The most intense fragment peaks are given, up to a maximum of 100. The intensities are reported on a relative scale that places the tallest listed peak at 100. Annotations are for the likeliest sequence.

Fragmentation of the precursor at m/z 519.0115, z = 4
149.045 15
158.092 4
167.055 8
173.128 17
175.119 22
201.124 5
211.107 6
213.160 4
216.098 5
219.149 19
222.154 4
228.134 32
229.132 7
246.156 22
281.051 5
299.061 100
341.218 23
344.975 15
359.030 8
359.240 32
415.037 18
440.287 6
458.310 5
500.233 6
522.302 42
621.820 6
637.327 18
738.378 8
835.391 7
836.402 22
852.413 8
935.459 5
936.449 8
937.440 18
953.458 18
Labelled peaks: 158.092 = y1-NH3 | 173.128 = internal-VT-CO | 175.119 = y1 | 201.124 = internal-VT | 211.107 = b2-NH3 | 213.160 = internal-LV | 216.098 = internal-TN | 228.134 = b2 | 229.132 = y2-NH3 | 246.156 = y2 | 341.218 = b3 | 359.240 = y3 | 440.287 = b4 | 522.302 = y4 | 637.327 = y5 | 738.378 = y6 | 835.391 = y7-NH3 | 852.413 = y7 | 935.459 = y8-H2O | 936.449 = y8-NH3 | 953.458 = y8
Sequence: VQLVGDDFFVTNTDYLAR
Estimated probability: 99%
Other candidates: -
Modifications: none | Precursor error: -2.2 ppm | Backbone bonds with an ion: 11 of 17 | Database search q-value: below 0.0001 | Source protein: Enolase (eno, Q8DTS9) | Species: Streptococcus mutans | Precursor neutral mass: 2072.017 Da

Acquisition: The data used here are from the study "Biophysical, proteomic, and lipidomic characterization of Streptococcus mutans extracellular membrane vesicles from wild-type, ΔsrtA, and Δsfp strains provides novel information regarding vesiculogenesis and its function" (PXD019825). Organism of origin: Streptococcus mutans serotype C. Sample details: material: cytoplasmic membrane; medium: Terleckyj defined medium; genotype: srtA deletion. Protease: trypsin. MS used: Q Exactive HF.